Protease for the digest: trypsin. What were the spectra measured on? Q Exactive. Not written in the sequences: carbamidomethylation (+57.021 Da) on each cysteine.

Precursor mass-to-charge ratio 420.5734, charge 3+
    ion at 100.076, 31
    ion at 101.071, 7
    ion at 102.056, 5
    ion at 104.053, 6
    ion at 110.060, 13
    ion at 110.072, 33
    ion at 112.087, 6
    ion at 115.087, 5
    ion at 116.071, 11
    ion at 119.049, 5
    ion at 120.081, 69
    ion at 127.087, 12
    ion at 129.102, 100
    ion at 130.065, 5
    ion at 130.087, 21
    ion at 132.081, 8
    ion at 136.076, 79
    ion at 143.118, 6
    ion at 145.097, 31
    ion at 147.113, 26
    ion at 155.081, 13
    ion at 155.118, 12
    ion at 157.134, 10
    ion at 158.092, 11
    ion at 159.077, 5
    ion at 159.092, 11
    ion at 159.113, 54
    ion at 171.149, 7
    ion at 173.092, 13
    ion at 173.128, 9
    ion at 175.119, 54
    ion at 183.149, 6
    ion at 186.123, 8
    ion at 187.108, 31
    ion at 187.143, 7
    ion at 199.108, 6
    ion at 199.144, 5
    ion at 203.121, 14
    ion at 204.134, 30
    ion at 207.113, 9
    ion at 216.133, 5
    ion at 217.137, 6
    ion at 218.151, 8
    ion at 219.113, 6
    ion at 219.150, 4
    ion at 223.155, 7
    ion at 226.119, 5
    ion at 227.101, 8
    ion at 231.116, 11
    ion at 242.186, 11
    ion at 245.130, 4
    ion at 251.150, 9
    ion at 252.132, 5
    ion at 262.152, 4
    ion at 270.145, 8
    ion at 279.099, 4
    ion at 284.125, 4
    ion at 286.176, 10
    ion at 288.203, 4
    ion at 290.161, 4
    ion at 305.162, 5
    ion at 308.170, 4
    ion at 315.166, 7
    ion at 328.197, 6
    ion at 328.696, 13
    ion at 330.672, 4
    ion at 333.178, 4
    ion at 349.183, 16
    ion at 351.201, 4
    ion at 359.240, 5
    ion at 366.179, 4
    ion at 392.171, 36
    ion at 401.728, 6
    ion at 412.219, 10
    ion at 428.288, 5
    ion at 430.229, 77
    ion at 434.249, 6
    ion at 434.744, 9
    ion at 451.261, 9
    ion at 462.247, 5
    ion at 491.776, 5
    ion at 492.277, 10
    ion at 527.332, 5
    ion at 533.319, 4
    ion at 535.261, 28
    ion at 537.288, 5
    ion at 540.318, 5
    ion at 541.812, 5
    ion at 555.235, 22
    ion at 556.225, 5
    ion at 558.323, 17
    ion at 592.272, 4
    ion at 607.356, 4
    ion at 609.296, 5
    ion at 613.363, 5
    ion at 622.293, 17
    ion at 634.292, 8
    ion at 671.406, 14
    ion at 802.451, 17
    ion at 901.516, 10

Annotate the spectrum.
102.06 → imm. E
104.05 → imm. M
129.10 → y(1)-H2O
130.09 → y(1)-NH3
145.10 → a(2)
147.11 → y(1)
155.08 → b(2)-H2O
173.09 → b(2)
186.12 → y(2)-H2O
187.11 → y(2)-NH3
204.13 → y(2)
284.13 → internal PEG
286.18 → internal SVV
315.17 → y(3)-H2O
333.18 → y(3)
401.73 → y(7)^2
412.22 → y(4)-H2O
430.23 → y(4)
451.26 → y(8)^2
492.28 → y(9)-NH3^2
540.32 → y(5)-H2O
558.32 → y(5)
671.41 → y(6)
802.45 → y(7)
901.52 → y(8)

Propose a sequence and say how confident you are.
ATSVVMLKPEGK 99%